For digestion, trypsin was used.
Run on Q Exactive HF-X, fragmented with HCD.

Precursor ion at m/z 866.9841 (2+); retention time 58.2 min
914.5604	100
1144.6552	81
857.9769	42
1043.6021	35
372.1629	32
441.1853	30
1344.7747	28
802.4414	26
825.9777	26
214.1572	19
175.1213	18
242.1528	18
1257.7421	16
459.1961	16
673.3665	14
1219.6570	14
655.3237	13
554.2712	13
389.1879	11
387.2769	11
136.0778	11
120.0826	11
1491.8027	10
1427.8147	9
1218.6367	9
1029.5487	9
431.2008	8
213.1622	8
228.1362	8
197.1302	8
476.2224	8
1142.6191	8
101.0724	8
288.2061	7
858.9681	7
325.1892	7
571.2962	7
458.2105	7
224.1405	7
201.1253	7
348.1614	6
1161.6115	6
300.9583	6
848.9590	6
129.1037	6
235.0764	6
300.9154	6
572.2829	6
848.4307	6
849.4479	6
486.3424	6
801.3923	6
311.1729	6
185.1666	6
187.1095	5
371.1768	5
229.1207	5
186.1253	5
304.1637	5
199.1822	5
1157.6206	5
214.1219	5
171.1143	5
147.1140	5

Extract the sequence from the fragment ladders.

The precursor sits at m/z 866.9841 with charge 2+, so the neutral mass is 1731.954 Da.

The y-ion series, read from the C-terminus, with a start of 19.018 (water plus a proton):
y1 175.1213: +156.1035 = R
y2 288.2061: +113.0848 = L/I
y3 387.2769: +99.0708 = V
y4 486.3424: +99.0655 = V
y 914.5604: +428.2180 = an unread stretch
y 1043.6021: +129.0417 = E
y 1144.6552: +101.0531 = T
y 1257.7421: +113.0869 = L/I
y 1344.7747: +87.0326 = S
y 1491.8027: +147.0280 = M(+15.99)
Interval from the last y ion to the full peptide (MH+): 241.16 = possibly L/I + Q

b series read N-terminus first; origin at a proton (1.007):
b2 242.1528: +241.1455 = possibly L/I + Q
b3 389.1879: +147.0351 = M(+15.99)
b4 476.2224: +87.0345 = S

What the steps support is {241.1455}M[+15.9949]SLTE{428.2180}VVLR; they leave the rest open. L stands for leucine or isoleucine, which have the same mass.

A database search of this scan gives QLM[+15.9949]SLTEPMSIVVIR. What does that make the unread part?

241.1455: QL, 241.143 by calculation
428.2180: PMSI, 428.209 by calculation
Whole peptide: calculated 1731.926 Da, measured 1731.954.

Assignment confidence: 0.99
Peak labels:
a1 101.0724
y1 175.1213
int. IV-CO 185.1666
int. SL 201.1253
int. IV 213.1622
a2 214.1572
b2-H2O 224.1405
int. M[+15.9949]S 235.0764
b2 242.1528
y2 288.2061
b3-CH4SO 325.1892
int. LM[+15.9949]S 348.1614
b3-H2O 371.1768
b3-NH3 372.1629
y3 387.2769
b3 389.1879
b4-H2O 458.2105
b4-NH3 459.1961
b4 476.2224
y4 486.3424
b5-H2O 571.2962
b5-NH3 572.2829
b7-H2O 801.3923
precursor-H2O^2+ 857.9769
y8 914.5604
y9 1043.6021
y10 1144.6552
y11 1257.7421
y12 1344.7747
y13-CH4SO 1427.8147
y13 1491.8027